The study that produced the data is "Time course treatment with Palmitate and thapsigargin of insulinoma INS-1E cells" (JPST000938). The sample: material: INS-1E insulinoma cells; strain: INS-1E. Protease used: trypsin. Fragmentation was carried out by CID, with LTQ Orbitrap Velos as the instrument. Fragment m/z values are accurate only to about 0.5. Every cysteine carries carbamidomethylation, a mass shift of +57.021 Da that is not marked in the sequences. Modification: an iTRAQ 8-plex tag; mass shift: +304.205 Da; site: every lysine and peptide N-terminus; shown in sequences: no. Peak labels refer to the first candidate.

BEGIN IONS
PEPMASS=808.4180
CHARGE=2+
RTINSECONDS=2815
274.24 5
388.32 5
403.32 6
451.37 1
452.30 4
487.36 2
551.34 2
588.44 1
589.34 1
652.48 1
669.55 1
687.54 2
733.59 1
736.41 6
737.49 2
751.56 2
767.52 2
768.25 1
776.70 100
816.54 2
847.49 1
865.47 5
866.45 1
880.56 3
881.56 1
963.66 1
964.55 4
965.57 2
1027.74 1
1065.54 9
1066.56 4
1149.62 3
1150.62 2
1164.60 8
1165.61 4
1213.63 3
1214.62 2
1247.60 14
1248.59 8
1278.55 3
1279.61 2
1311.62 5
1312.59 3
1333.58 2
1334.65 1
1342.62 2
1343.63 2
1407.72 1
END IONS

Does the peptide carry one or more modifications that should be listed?
Yes, the peptide is modified: oxidation on M1.

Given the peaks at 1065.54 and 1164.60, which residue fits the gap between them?
A residue mass of 99.07, that of valine (V), matches the observed gap of 99.06.

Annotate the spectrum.
274.24 is y2, 403.32 is y3, 452.30 is b1, 736.41 is y6, 737.49 is y6 M+1, 865.47 is y7, 866.45 is y7 M+1, 880.56 is b5, 881.56 is b5 M+1, 964.55 is y8, 965.57 is y8 M+1, 1065.54 is y9, 1066.56 is y9 M+1, 1164.60 is y10, 1165.61 is y10 M+1, 1213.63 is b8, 1214.62 is b8 M+1, 1342.62 is b9, 1343.63 is b9 M+1

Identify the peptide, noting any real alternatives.
M[+15.9949]VTVEFADEVR
Confidence: 0.99

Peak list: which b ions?
b1, b5, b8 and b9.